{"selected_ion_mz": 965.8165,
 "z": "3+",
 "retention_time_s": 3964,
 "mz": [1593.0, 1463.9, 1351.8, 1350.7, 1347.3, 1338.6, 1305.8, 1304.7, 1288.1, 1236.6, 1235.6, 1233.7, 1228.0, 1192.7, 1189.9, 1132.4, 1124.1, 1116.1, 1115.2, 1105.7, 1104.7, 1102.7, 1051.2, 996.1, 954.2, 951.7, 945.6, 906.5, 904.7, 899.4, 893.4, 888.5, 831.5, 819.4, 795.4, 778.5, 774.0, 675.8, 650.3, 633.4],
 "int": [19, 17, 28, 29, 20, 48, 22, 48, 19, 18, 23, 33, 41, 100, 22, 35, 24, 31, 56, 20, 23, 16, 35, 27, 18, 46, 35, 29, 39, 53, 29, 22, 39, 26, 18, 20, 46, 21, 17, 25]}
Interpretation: ALQEAHQQTLDDLQAEEDK(cam)VNTLTK [25%] or ALQEAHQQTLDDLQAEED(cam)KVNTLTK [15%] or ALQEAHQQTLDDLQAEE(cam)DKVNTLTK [10%] or ALQEAHQQTLDDLQAEEDKVNTLTK(cam) [10%] or another sequence or form [40%]
Peak labels (best match): y11 (1304.7), y21(2+) (1228.0), y23(3+) (904.7), y10 (1233.7), b12 (1350.7), b8 (906.5), b12 isotope (1351.8), b6-17 (633.4), b11 (1235.6), y9 (1104.7), y15(2+) or b8-18 (888.5), y11 isotope (1305.8), b12(2+) (675.8), b7 (778.5), y23-18(2+) (1347.3), y20(3+) (795.4), b11 isotope (1236.6), b6 (650.3), b13 (1463.9)

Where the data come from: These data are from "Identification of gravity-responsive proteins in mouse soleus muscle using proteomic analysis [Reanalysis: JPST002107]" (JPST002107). The sample was obtained from Mus musculus. Sample details: strain: C57BL/6J; material: soleus muscle; treatment: hypergravity. Digestion was done with trypsin. The instrument in this experiment was LTQ Orbitrap Elite. The fragment scans are low resolution (about ±0.5 m/z).